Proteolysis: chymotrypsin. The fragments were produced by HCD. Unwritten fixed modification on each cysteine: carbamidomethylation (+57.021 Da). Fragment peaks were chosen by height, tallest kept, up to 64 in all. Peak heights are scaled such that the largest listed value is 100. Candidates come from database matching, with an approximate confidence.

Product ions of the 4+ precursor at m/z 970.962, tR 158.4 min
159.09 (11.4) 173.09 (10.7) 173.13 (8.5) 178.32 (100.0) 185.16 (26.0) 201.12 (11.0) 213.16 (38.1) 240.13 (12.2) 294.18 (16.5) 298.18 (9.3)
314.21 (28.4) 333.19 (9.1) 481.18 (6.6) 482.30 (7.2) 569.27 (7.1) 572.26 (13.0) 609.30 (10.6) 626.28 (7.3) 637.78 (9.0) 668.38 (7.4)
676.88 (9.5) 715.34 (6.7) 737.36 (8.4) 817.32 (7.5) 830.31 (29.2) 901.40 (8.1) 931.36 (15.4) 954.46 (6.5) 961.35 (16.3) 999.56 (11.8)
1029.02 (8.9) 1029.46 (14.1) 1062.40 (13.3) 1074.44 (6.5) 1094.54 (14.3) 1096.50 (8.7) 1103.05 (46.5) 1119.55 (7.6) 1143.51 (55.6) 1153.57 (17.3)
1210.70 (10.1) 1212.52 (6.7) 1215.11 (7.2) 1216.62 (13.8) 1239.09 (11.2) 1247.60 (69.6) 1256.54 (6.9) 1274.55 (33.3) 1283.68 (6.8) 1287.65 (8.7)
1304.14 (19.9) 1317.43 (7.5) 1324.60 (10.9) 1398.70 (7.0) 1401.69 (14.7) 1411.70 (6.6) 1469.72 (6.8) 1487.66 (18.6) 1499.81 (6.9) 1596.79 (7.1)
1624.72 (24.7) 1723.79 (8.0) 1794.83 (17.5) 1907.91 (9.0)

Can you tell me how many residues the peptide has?
Residue count: 34.

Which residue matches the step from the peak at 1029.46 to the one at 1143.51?
For a gap of 114.05, the match is asparagine (N), with residue mass 114.04.

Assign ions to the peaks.
y2 (294.18); y4 (609.30); y5 (737.36); y8 (1096.50); y10 (1324.60); y11 (1487.66); y12 (1624.72); y13 (1723.79); y14 (1794.83); y15 (1907.91); y15^2 (954.46); y18^2 (1103.05); y19^2 (1153.57); y21^2 (1247.60); y22^2 (1304.14); b2 (213.16); b3 (314.21); b7 (715.34); b9 (901.40); b10 (1029.46); b11 (1143.51); b12 (1274.55); y18-NH3^2 (1094.54); y21-NH3^2 (1239.09); b12-H2O (1256.54); a2 (185.16); internal VT-CO (173.13); internal VT (201.12); internal VTP (298.18); internal PTVIA (482.30); Imm-W (159.09)

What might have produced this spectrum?
IVTPSGCGEQNMIGMTPTVIAVHYLDETEQWEKF
Confidence: almost certain, 99%

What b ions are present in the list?
b2, b3, b7, b9, b10, b11 and b12.

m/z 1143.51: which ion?
Ion: b11. m/z: 1143.51. Corresponds to the first 11 residues (IVTPSGCGEQN), charge 1+.

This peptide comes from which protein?
Complement C3 (C3, P01024), residues 1004 to 1037.